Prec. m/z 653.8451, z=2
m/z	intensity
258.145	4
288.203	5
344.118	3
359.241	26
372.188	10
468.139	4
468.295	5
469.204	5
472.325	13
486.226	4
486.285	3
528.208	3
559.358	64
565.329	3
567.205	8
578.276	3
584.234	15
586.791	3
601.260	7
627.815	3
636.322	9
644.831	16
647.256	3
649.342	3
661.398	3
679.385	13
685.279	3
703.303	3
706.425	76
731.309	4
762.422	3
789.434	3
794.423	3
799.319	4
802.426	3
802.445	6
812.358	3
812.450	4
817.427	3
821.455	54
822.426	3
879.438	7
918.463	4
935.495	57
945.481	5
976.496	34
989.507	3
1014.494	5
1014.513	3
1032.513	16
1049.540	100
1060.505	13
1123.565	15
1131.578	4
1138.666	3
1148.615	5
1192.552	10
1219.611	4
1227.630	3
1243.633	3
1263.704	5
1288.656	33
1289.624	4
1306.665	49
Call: TGVNNDFSIALR - 0.99
Mods: none
Formula: C56H91N17O19
Theoretical neutral mass: 1305.6677 Da
Precursor mass error: +6.1 ppm
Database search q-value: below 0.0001
Neutral mass: 1305.676 Da
Ion assignments:
- 258.15: b3
- 288.20: y2
- 344.12: internal NND
- 359.24: y3
- 372.19: b4
- 469.20: b5-NH3
- 472.33: y4
- 559.36: y5
- 584.23: b6-NH3
- 601.26: b6
- 644.83: precursor-H2O(2+)
- 706.43: y6
- 821.46: y7
- 918.46: y8-NH3
- 935.50: y8
- 1032.51: y9-NH3
- 1049.54: y9
- 1131.58: y10-NH3
- 1148.62: y10

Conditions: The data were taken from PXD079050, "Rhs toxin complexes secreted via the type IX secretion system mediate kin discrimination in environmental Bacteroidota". The sample comes from Chryseobacterium nematophagum. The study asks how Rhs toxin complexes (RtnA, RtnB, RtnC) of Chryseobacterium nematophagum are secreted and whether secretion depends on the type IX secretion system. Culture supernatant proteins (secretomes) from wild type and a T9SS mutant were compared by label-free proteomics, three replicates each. Recorded for this sample: material: culture supernatant (secreted proteins); genotype: wild type; time: overnight culture; extract: TCA precipitation. Protein digestion was performed with trypsin. For these measurements the instrument was timsTOF HT.